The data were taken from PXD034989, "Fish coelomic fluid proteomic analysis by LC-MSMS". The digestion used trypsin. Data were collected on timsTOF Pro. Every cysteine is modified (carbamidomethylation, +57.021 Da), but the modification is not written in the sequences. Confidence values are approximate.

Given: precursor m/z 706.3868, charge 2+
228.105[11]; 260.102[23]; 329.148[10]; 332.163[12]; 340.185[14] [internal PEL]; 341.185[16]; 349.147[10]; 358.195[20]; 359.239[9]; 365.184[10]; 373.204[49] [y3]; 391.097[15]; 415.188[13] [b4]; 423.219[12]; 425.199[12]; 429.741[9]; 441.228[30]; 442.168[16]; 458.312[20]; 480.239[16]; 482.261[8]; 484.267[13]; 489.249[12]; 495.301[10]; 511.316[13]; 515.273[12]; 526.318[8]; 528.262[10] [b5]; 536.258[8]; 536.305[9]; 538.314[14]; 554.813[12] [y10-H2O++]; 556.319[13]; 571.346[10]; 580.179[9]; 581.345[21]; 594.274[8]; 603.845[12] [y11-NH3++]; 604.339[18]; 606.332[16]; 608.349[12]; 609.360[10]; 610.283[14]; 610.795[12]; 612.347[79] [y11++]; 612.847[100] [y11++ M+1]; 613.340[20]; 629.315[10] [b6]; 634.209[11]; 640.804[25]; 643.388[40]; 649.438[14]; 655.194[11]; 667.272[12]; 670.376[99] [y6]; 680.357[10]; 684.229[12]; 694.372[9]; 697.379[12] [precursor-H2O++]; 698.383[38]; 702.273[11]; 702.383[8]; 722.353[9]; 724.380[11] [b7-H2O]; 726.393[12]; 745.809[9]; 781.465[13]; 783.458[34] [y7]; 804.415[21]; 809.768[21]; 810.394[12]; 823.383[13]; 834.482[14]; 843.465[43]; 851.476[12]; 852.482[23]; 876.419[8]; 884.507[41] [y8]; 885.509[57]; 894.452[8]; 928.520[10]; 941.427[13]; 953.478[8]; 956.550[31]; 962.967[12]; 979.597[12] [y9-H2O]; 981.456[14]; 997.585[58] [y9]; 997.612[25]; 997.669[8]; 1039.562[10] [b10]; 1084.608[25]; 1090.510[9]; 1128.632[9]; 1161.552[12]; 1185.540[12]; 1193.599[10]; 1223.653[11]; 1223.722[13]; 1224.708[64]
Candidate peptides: {"STPELTLPSLPEK": 0.99}
Elemental formula: C63H106N14O22
Precursor error: -1.1 ppm
Source protein: Apolipoprotein B-100-like (apoba, A0A8C2EHD3)
Location: 1235-1247
Observed mass: 1410.759 Da
Stretches of unproven order: S1-T2, P3-E4, P8-L10, P11-K13